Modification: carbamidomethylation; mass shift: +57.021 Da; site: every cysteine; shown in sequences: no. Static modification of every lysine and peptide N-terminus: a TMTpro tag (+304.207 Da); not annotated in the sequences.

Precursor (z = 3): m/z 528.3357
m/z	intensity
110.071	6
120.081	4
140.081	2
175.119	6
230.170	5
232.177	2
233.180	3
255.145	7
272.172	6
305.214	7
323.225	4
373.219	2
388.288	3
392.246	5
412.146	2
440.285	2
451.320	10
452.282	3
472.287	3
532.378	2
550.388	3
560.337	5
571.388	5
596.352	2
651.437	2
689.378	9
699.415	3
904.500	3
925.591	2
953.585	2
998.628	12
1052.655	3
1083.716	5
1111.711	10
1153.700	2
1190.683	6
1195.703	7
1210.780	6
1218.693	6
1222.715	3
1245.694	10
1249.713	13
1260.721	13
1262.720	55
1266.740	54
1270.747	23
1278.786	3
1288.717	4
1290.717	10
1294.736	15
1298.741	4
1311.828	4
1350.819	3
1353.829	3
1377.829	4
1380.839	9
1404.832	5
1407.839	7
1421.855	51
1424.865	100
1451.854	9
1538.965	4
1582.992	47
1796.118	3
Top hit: FKNIVTPR
Est. probability: 90%
Modifications: only the fixed ones; Elemental formula: C61[13C]14H125N15[15N]4O17; Precursor error: +0.0 ppm; Intensity explained: 20%; Bond coverage: 7 of 7; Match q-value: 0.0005; Protein: Myelin basic protein (Mbp, P02688); Protein's organism: Rattus norvegicus; Peptide ends: one end was not made by the enzyme; Order not fixed by the main ion series: none
Explained peaks: 120.081 is immonium F; 175.119 is y1; 255.145 is y2-NH3; 272.172 is y2; 305.214 is tag ion; 373.219 is y3; 452.282 is b1; 472.287 is y4; 699.415 is y6; 998.628 is b3; 1083.716 is a4; 1111.711 is b4; 1210.780 is b5; 1311.828 is b6; 1582.992 is precursor

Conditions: Origin (species): Rattus norvegicus. Protease used: trypsin. The measurements were made on Q Exactive HF.